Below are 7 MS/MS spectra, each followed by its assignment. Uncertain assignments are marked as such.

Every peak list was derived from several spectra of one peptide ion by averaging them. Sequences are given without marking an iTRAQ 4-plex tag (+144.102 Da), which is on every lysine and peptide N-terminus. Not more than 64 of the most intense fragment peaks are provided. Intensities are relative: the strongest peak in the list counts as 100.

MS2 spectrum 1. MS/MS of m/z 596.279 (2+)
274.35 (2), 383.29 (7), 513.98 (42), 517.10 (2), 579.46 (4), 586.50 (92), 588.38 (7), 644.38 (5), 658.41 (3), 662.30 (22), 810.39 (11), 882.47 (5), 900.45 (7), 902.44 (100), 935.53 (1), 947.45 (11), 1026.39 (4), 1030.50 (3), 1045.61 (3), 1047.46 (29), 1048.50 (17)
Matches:
1) THFEAGDDR (highly likely, 90%)
Labelled peaks:
ion	m/z
b7	902.44
y6	662.30
b2	383.29
y6-H2O	644.38

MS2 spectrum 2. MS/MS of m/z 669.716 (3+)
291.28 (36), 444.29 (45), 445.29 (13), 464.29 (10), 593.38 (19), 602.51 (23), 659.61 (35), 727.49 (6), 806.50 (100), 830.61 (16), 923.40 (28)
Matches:
1) DALAEGDKITLETAK (about even, 60%)
Labelled peaks:
ion	m/z
y6	806.50
b3	444.29
y1	291.28
b3 13C	445.29

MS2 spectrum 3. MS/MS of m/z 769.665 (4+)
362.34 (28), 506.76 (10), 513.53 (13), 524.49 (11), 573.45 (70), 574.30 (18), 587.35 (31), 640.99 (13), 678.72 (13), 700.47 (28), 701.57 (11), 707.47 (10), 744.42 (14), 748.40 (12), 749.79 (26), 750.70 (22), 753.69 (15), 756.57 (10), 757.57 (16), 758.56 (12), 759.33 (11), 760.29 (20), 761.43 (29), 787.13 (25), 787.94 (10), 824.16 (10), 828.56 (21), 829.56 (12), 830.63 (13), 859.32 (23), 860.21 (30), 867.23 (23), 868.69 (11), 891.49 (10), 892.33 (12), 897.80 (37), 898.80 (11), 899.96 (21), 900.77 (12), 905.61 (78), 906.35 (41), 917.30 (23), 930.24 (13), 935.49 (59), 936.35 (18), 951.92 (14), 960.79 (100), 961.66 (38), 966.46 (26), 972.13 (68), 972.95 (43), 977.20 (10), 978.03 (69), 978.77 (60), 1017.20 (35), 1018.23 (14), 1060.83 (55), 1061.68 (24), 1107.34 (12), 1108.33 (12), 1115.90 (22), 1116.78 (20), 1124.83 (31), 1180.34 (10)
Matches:
1) QISNLQQSISDAEQRGENALKDAK (almost certain, 99%)
Labelled peaks:
ion	m/z
y15^2	960.79
b22^3	905.61
y13^3	573.45
y23^3	935.49
y17^2	1060.83
y22^3	897.80
y16^2	1017.20
b4	587.35
y18^2	1124.83
b5	700.47
y2	362.34
y14^2	917.30
b6	828.56
y15^3	640.99
y16^3	678.72
b6 13C	829.56
y7^2	524.49
b5 13C	701.57
y21^3	868.69
y12^2	824.16

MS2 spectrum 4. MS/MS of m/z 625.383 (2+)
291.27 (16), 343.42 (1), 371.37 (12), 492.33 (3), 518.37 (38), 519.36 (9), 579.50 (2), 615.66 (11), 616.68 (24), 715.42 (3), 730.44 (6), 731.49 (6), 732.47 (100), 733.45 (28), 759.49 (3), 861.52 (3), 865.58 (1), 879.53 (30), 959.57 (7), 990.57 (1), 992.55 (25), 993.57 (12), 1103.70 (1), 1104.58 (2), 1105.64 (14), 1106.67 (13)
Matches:
1) ILFPNMVK (almost certain, 99%)
Labelled peaks:
ion	m/z
y5	732.47
b3	518.37
y6	879.53
y5 13C	733.45
y7	992.55
precursor-H2O^2	616.68
y1	291.27
y7 13C	993.57
b2	371.37
b3 13C	519.36
b7	959.57
y5-NH3	715.42
y6-H2O	861.52
a2	343.42

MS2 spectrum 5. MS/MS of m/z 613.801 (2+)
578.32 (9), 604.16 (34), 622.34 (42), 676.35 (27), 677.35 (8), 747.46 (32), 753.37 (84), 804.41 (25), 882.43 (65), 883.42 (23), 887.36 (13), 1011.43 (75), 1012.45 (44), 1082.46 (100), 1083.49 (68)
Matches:
1) AEEMAQTFR (almost certain, 99%)
Labelled peaks:
ion	m/z
y6	753.37
y8	1011.43
y7	882.43
y8 13C	1012.45
y5	622.34
b5	676.35
b6	804.41
y7 13C	883.42
b7-H2O	887.36
b5 13C	677.35

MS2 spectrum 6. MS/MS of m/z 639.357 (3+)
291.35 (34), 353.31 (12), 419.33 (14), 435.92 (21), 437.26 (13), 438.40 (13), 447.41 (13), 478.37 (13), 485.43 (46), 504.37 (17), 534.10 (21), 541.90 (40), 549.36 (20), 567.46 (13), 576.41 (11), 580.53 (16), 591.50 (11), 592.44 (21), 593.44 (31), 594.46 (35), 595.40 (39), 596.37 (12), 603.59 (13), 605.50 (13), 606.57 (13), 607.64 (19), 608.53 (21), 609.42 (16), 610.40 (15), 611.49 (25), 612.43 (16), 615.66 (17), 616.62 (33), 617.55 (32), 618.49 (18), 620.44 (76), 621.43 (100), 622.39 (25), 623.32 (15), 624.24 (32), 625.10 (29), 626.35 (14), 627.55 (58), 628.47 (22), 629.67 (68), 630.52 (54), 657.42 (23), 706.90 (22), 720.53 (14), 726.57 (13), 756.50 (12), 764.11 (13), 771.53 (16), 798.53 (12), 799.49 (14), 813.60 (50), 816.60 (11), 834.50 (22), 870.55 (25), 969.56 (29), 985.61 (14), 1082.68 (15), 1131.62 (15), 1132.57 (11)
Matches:
1) DSPLDVVVINDTGGVK (highly likely, 90%)
Labelled peaks:
ion	m/z
b15^2	813.60
b8^2	485.43
b9^2	541.90
y1	291.35
b8	969.56
b7	870.55
y7	834.50
b12^2	706.90
y4	504.37
b6	771.53
b9	1082.68
y6	720.53
y5	605.50
b13-H2O^2	726.57
y3	447.41
b14^2	764.11

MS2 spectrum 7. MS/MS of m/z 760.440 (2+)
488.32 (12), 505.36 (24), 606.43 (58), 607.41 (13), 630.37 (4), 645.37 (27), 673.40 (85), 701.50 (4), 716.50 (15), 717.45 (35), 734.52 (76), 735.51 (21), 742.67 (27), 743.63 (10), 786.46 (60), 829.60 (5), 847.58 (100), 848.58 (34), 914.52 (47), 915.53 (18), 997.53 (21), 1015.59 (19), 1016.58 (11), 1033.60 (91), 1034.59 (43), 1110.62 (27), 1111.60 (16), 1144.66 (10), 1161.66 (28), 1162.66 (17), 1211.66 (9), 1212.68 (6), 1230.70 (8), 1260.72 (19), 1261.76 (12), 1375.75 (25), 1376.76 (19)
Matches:
1) DVQWLQTITK (almost certain, 99%)
Labelled peaks:
ion	m/z
y6	847.58
y7	1033.60
b4	673.40
y5	734.52
b5	786.46
y4	606.43
b6	914.52
y7 13C	1034.59
y5-NH3	717.45
y6 13C	848.58
y8	1161.66
b8-H2O	1110.62
a4	645.37
y3	505.36
y5 13C	735.51
b7-H2O	997.53
y9	1260.72
b7	1015.59
b6 13C	915.53
y8 13C	1162.66
y5-H2O	716.50
y4 13C	607.41
y9 13C	1261.76
y3-NH3	488.32
y8-NH3	1144.66
b9-H2O	1211.66
y6-H2O	829.60

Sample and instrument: Source species: Arabidopsis thaliana. Fragmentation: CID. Low-resolution MS/MS; allow 0.5 m/z on fragment masses.